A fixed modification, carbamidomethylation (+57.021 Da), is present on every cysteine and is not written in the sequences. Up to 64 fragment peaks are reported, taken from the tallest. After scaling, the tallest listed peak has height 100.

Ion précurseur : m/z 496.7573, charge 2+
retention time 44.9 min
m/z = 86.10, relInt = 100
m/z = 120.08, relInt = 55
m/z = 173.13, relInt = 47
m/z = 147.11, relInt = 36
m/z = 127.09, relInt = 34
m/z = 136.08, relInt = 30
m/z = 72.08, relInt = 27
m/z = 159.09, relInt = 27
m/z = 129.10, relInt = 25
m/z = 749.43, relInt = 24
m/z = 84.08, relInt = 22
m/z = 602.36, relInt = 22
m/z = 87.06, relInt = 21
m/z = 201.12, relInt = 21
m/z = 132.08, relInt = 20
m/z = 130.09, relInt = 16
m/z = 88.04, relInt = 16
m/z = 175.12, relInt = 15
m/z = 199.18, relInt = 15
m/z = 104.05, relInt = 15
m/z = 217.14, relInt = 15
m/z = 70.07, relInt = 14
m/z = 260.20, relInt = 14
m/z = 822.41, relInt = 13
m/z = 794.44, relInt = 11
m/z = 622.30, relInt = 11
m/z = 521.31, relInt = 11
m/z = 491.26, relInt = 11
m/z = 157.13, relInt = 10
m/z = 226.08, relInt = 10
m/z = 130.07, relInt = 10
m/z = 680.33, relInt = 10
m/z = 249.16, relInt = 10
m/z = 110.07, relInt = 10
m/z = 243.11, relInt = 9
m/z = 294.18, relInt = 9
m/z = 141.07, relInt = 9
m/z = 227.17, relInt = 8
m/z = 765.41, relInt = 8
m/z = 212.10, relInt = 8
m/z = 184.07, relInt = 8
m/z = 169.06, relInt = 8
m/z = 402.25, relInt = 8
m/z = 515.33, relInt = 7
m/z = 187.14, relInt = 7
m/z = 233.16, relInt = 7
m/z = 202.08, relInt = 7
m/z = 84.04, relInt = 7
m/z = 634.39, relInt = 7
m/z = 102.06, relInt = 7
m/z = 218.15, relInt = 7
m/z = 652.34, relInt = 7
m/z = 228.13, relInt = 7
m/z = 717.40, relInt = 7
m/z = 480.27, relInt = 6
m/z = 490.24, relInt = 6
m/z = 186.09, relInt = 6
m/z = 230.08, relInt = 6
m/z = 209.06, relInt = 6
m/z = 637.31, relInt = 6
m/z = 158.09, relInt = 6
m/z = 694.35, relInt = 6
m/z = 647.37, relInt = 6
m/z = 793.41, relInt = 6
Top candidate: NDEINFLK (0.80); or something else (0.20)
Observed mass: 991.500 Da
Ions assigned:
m/z = 86.10, relInt = 100, annotation = L/I immonium
m/z = 120.08, relInt = 55, annotation = F immonium
m/z = 173.13, relInt = 47, annotation = none
m/z = 147.11, relInt = 36, annotation = y1
m/z = 127.09, relInt = 34, annotation = none
m/z = 136.08, relInt = 30, annotation = none
m/z = 72.08, relInt = 27, annotation = none
m/z = 159.09, relInt = 27, annotation = none
m/z = 129.10, relInt = 25, annotation = y1-H2O
m/z = 749.43, relInt = 24, annotation = none
m/z = 84.08, relInt = 22, annotation = K-NH3 immonium
m/z = 602.36, relInt = 22, annotation = none
m/z = 87.06, relInt = 21, annotation = a1
m/z = 201.12, relInt = 21, annotation = none
m/z = 132.08, relInt = 20, annotation = none
m/z = 130.09, relInt = 16, annotation = y1-NH3
m/z = 88.04, relInt = 16, annotation = D immonium
m/z = 175.12, relInt = 15, annotation = none
m/z = 199.18, relInt = 15, annotation = none
m/z = 104.05, relInt = 15, annotation = none
m/z = 217.14, relInt = 15, annotation = none
m/z = 70.07, relInt = 14, annotation = none
m/z = 260.20, relInt = 14, annotation = y2
m/z = 822.41, relInt = 13, annotation = none
m/z = 794.44, relInt = 11, annotation = none
m/z = 622.30, relInt = 11, annotation = none
m/z = 521.31, relInt = 11, annotation = y4
m/z = 491.26, relInt = 11, annotation = none
m/z = 157.13, relInt = 10, annotation = none
m/z = 226.08, relInt = 10, annotation = none
m/z = 130.07, relInt = 10, annotation = none
m/z = 680.33, relInt = 10, annotation = none
m/z = 249.16, relInt = 10, annotation = none
m/z = 110.07, relInt = 10, annotation = none
m/z = 243.11, relInt = 9, annotation = none
m/z = 294.18, relInt = 9, annotation = none
m/z = 141.07, relInt = 9, annotation = none
m/z = 227.17, relInt = 8, annotation = none
m/z = 765.41, relInt = 8, annotation = none
m/z = 212.10, relInt = 8, annotation = none
m/z = 184.07, relInt = 8, annotation = none
m/z = 169.06, relInt = 8, annotation = none
m/z = 402.25, relInt = 8, annotation = none
m/z = 515.33, relInt = 7, annotation = none
m/z = 187.14, relInt = 7, annotation = none
m/z = 233.16, relInt = 7, annotation = none
m/z = 202.08, relInt = 7, annotation = a2
m/z = 84.04, relInt = 7, annotation = E-H2O immonium
m/z = 634.39, relInt = 7, annotation = y5
m/z = 102.06, relInt = 7, annotation = E immonium
m/z = 218.15, relInt = 7, annotation = none
m/z = 652.34, relInt = 7, annotation = none
m/z = 228.13, relInt = 7, annotation = none
m/z = 717.40, relInt = 7, annotation = none
m/z = 480.27, relInt = 6, annotation = none
m/z = 490.24, relInt = 6, annotation = none
m/z = 186.09, relInt = 6, annotation = none
m/z = 230.08, relInt = 6, annotation = b2
m/z = 209.06, relInt = 6, annotation = none
m/z = 637.31, relInt = 6, annotation = none
m/z = 158.09, relInt = 6, annotation = none
m/z = 694.35, relInt = 6, annotation = none
m/z = 647.37, relInt = 6, annotation = none
m/z = 793.41, relInt = 6, annotation = none

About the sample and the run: Taxon: Homo sapiens. Recorded for this sample: material: saliva. Enzyme used for proteolysis: trypsin. MS2 spectra: HCD, acquired on Q Exactive.